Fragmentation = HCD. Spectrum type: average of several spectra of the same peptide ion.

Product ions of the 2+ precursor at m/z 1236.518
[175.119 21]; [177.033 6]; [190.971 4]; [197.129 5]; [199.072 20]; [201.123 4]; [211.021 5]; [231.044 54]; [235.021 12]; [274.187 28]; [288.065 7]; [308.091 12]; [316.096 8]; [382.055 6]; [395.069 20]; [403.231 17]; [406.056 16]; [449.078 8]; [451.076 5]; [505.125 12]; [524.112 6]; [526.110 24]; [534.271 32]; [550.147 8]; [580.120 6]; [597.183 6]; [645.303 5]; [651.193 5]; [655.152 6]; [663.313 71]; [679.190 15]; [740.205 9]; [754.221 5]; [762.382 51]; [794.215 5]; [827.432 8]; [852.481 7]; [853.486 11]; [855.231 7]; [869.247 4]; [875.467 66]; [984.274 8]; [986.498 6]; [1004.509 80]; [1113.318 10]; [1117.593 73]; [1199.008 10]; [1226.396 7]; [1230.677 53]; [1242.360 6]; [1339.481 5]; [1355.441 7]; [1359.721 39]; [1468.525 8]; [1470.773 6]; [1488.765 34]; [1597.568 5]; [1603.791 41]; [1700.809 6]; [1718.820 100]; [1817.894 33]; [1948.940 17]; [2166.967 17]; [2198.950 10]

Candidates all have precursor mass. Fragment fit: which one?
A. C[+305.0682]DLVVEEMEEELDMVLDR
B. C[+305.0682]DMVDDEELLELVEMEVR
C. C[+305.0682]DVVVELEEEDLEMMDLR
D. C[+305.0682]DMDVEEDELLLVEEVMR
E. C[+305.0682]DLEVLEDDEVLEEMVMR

Option B.

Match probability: 99%
Labelled peaks: y1 (175.119), y2 (274.187), y3 (403.231), b2 (524.112), y4 (534.271), y5-H2O (645.303), b3 (655.152), y5 (663.313), b4 (754.221), y6 (762.382), b5 (869.247), y7 (875.467), b6 (984.274), y8-H2O (986.498), y8 (1004.509), b7 (1113.318), y9 (1117.593), y10 (1230.677), b8 (1242.360), b9 (1355.441), y11 (1359.721), b10 (1468.525), y12 (1488.765), b11 (1597.568), y13 (1603.791), y14-H2O (1700.809), y14 (1718.820), y15 (1817.894), y16 (1948.940)